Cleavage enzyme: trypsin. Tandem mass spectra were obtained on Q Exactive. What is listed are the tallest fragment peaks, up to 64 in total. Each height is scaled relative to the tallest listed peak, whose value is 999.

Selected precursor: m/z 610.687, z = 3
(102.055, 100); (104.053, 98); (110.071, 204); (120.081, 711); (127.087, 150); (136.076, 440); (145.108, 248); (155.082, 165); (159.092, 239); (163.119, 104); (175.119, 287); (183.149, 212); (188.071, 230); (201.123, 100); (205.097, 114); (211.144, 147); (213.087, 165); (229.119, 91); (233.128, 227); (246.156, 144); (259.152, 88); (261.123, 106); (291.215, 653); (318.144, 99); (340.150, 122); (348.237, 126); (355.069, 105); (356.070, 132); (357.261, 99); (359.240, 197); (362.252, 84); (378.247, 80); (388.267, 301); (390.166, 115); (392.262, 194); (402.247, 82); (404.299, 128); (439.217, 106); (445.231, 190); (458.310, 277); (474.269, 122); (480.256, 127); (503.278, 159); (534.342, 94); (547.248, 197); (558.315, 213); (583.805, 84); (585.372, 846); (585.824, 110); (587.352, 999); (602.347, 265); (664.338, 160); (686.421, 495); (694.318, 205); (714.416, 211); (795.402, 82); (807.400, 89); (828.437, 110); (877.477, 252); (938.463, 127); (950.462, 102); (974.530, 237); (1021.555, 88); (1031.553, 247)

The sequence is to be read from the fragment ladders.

Precursor m/z 610.687, charge 3+, neutral mass 1829.039 Da.

y series, read from the C-terminus, beginning at water plus a proton (19.018):
y1 175.119: +156.101 = R
y(n) 585.372: +410.253 = unidentified residues
y(n) 714.416: +129.044 = E
y(n) 877.477: +163.061 = Y
y(n) 974.530: +97.053 = P
y(n) 1031.553: +57.023 = G
From the last y ion to the whole peptide (MH+): 798.49 = unidentified residues

With a proton (1.007) as the starting point, the b ladder from the N-terminus reads:
b1 246.156: +245.149 = T with the terminal +144.10
b2 359.240: +113.084 = L/I
b3 458.310: +99.070 = V
b4 587.352: +129.042 = E
b5 686.421: +99.069 = V

Across the two ladders, b 686.421 to the complement of y 1031.553: 113.08 = L/I

These steps get as far as (+144.10)-TLVEVLGPYE(410.253 Da)R, leaving the gaps open. Read L as L or I.

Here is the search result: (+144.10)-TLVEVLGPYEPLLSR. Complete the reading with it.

- PLLS: calculated 410.253, observed 410.253
Calculated mass 1829.042 Da; observed 1829.039 Da.

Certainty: almost certain, 99%
Labelled peaks: 175.119 -> y1; 585.372 -> y5; 714.416 -> y6; 877.477 -> y7; 974.530 -> y8; 1031.553 -> y9; 246.156 -> b1; 359.240 -> b2; 458.310 -> b3; 587.352 -> b4; 686.421 -> b5; 318.144 -> int(GPY); 390.166 -> int(PYE); 102.055 -> Imm-E; 136.076 -> Imm-Y; 145.108 -> cleaved tag